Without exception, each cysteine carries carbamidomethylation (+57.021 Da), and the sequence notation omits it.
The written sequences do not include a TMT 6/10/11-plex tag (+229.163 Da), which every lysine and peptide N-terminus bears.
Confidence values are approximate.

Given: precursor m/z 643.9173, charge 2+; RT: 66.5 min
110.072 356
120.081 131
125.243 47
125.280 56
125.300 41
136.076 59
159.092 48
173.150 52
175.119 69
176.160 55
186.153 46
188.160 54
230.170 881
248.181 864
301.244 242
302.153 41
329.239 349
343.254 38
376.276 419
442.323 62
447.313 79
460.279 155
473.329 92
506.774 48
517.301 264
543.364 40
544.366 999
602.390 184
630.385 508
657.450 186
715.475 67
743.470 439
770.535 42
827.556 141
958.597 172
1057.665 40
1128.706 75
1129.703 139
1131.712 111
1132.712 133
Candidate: VMGLLPAK
Certainty: confident
Modified residues: only the fixed ones
Molecular formula: C54[13C]8H109N11[15N]2O13S
Mass error: +0.2 ppm
Explained intensity: 66%
Cleavages seen: 7 of 7
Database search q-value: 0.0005
Observed mass: 1285.820 Da
Residues whose order the peaks leave open: none
Fragment matches: intact tag at 230.170, a1 at 301.244, int(MGL) at 302.153, b1 at 329.239, y1 at 376.276, y2 at 447.313, b2 at 460.279, b3 at 517.301, y3 at 544.366, a4 at 602.390, b4 at 630.385, y4 at 657.450, a5 at 715.475, b5 at 743.470, y5 at 770.535, y6 at 827.556, y7 at 958.597

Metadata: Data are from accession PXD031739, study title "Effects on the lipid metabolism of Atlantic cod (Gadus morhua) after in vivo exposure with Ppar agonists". Sample from Gadus morhua. Recorded for this sample: material: liver. Proteolytic enzyme: trypsin. Instrument used: Q Exactive. Fragmentation used: HCD.